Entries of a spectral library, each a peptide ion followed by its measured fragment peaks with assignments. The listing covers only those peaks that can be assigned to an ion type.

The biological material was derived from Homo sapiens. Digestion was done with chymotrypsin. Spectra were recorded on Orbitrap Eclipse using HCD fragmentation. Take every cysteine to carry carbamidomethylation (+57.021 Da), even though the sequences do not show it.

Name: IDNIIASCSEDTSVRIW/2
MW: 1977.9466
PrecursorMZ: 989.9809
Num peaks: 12
201.122 17 a2
229.117 38 b2
343.160 70 b3
428.250 28 a4
456.243 24 b4
474.285 9 y3
761.430 23 y6
1092.526 18 y9
1252.562 25 y10
1339.591 50 y11
1410.626 100 y12
1523.711 60 y13
Estimated confidence: near certain